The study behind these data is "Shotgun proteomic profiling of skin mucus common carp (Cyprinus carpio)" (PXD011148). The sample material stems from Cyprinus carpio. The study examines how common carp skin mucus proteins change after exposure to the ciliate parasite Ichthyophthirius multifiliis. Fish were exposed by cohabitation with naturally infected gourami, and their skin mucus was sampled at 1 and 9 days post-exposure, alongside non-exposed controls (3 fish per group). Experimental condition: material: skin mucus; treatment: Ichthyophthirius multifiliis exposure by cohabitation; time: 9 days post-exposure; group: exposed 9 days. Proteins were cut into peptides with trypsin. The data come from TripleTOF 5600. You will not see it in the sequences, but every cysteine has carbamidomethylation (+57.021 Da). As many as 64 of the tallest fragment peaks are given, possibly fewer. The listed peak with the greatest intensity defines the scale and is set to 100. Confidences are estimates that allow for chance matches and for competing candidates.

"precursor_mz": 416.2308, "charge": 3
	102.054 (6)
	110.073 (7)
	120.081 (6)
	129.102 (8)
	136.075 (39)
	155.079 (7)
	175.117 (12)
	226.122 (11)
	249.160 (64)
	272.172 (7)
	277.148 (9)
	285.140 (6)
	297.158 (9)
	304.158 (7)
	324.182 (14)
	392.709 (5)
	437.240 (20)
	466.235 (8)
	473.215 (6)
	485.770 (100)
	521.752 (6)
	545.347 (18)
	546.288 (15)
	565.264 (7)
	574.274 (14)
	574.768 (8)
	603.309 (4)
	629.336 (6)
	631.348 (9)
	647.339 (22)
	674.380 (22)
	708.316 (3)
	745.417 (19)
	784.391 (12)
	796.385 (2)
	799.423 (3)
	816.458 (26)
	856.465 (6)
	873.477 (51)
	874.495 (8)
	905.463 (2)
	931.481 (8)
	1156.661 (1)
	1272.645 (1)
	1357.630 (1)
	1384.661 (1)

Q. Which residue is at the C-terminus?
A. Arginine, i.e. R.

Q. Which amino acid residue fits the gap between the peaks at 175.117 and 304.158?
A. The gap comes to 129.041. The residue that fits is glutamate (E), residue mass 129.043.

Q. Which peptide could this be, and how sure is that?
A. YIPGAAEKIER
Confidence in the match: high

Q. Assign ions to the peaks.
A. {"imm E": 102.054, "imm Y": 136.075, "int PG": 155.079, "y1": 175.117, "a2": 249.160, "y2": 304.158, "y9^3": 324.182, "y8^2": 437.240, "y9^2": 485.770, "y4": 545.347, "y5": 674.380, "y6": 745.417, "y7-NH3": 799.423, "y7": 816.458, "y8-NH3": 856.465, "y8": 873.477}